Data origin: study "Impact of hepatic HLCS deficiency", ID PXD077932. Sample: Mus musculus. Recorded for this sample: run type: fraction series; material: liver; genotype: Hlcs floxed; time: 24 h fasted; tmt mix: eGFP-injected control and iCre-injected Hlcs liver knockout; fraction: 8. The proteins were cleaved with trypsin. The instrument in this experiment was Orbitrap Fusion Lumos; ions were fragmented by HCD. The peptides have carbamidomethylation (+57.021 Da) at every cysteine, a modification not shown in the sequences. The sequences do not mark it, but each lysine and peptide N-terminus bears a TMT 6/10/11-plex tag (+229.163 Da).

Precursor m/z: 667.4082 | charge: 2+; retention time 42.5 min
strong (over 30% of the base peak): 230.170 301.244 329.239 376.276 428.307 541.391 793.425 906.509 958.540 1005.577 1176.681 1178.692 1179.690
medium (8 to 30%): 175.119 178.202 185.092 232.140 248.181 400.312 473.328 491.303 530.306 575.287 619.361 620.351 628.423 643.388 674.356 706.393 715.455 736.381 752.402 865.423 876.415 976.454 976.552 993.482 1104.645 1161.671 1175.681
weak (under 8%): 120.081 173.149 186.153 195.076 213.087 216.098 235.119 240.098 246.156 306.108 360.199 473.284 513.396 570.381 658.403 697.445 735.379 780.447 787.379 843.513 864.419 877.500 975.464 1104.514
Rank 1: VVLSSQDK
Confidence: firm, 99%
Formula: C53[13C]8H106N12[15N]2O18; Theoretical neutral mass: 1332.8019 Da; Precursor error: -0.0 ppm; Intensity explained: 56%; Protein match: BOS complex subunit NOMO1 (Nomo1, Q6GQT9)
Ions assigned: 376.276 (y1), 491.303 (y2), 619.361 (y3), 706.393 (y4), 793.425 (y5), 906.509 (y6), 1005.577 (y7), 329.239 (b1), 428.307 (b2), 541.391 (b3), 628.423 (b4), 715.455 (b5), 843.513 (b6), 958.540 (b7), 697.445 (b5-18), 301.244 (a1), 400.312 (a2), 513.396 (a3), 658.403 (precursor-18(2+)), 216.098 (SQ internal), 230.170 (cleaved tag)